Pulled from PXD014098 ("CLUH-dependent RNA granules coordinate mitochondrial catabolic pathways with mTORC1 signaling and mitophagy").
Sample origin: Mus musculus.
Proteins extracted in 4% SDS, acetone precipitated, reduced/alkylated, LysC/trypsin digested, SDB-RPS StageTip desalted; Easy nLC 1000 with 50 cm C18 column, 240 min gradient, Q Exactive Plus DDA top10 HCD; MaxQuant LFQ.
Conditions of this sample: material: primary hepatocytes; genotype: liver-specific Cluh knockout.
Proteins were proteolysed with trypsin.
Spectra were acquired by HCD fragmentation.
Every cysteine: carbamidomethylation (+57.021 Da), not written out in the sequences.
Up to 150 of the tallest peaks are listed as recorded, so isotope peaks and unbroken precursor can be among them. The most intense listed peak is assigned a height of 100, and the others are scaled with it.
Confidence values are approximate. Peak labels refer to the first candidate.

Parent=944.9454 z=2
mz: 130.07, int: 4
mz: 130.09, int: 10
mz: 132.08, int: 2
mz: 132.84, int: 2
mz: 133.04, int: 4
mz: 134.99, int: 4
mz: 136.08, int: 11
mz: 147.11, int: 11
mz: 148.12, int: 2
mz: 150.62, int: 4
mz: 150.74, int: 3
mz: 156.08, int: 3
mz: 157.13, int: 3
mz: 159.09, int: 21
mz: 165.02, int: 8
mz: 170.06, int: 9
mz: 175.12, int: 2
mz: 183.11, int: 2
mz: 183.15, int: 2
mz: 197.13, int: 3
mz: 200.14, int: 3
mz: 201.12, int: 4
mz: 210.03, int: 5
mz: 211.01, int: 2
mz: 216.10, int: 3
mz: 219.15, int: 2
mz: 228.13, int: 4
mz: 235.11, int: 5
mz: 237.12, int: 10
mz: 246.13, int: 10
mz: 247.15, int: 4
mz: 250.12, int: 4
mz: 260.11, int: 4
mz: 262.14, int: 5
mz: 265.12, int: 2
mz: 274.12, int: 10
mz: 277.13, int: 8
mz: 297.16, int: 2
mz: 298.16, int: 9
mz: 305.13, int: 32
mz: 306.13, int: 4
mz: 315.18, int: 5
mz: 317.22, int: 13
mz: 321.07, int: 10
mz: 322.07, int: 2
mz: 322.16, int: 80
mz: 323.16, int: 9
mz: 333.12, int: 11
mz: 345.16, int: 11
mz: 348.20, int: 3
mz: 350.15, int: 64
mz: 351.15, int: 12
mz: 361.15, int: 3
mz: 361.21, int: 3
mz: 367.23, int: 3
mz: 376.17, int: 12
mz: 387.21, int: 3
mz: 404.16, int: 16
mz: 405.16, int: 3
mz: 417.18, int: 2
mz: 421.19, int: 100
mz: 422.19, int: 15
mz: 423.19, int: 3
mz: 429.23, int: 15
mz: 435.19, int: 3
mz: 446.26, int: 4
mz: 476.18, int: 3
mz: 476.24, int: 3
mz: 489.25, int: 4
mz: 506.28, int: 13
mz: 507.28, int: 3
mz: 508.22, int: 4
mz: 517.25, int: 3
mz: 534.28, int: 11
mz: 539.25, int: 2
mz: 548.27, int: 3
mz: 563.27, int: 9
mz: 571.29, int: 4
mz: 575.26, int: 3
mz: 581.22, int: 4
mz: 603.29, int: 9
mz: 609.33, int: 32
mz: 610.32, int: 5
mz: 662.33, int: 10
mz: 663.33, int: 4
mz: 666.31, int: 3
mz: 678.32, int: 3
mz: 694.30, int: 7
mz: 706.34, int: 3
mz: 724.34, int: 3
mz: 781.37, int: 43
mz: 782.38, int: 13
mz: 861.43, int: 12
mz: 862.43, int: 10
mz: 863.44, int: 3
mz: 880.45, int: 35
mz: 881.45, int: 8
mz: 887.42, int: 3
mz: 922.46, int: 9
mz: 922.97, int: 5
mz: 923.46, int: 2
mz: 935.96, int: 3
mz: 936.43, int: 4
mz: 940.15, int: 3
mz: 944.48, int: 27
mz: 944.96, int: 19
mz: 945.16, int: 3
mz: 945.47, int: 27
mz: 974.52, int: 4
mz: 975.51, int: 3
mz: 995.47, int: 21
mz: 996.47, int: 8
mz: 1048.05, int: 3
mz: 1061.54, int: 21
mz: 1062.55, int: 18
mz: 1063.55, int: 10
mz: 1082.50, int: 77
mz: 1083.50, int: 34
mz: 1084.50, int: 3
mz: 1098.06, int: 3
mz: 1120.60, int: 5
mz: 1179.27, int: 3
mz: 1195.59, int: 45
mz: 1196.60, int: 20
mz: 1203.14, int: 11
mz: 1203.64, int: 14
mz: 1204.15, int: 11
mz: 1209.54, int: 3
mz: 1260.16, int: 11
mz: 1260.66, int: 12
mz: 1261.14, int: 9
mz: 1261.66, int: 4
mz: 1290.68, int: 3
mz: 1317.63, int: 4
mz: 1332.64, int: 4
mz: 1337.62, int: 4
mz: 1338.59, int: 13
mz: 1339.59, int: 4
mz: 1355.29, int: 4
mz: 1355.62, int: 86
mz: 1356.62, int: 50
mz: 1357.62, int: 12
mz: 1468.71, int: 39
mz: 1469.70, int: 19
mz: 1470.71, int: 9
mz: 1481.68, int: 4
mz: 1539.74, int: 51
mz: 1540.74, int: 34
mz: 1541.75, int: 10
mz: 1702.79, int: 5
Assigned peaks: 147.11 y1 +K | 317.22 y3 +GI | 446.26 y4 +E | 609.33 y5 +Y | 781.37 y7 +GD | 880.45 y8 +V | 995.47 y9 +D | 1082.50 y10 +S | 1195.59 y11 +I | 1355.62 y12 +C | 678.32 y12^2+ | 1468.71 y13 +I | 1539.74 y14 +A | 1702.79 y15 +Y | 350.15 b2 +WY | 421.19 b3 +A | 534.28 b4 +I | 694.30 b5 +C | 130.09 y1-17 | 706.34 y6-18 | 1338.59 y12-17 | 322.16 a2 | 506.28 a4 | 666.31 a5 | 936.43 parent-17^2+ | 183.11 internal IS-18 | 201.12 internal IS | 235.11 internal YA | 246.13 internal IC-28 | 274.12 internal IC | 345.16 internal AIC | 361.15 internal CIS | 387.21 internal ICI | 435.19 internal VGDY | 508.22 internal YAIC | 133.04 immonium C(cam) | 136.08 immonium Y | 159.09 immonium W | 148.12 y1 13C | 323.16 a2 13C | 351.15 b2 13C | 422.19 b3 13C | 423.19 b3 13C2 | 507.28 a4 13C | 782.38 y7 13C | 881.45 y8 13C | 996.47 y9 13C | 1083.50 y10 13C | 1084.50 y10 13C2 | 1196.60 y11 13C | 1339.59 y12-17 13C | 1356.62 y12 13C | 1357.62 y12 13C2 | 1540.74 y14 13C | 1541.75 y14 13C2
Suggested sequence: WYAICISDVGDYEGIK
Probability: 99%
Lower-ranked matches: none in contention
Molecular formula: C86H125N19O27S
Calculated mass: 1887.8713 Da
Precursor error: +2.6 ppm
Bond coverage: 13 of 15
From protein: Regulator of microtubule dynamics protein 1 (Rmdn1, Q9DCV4)
Residues: 161-176
Taxon: Mus musculus
Observed mass: 1887.876 Da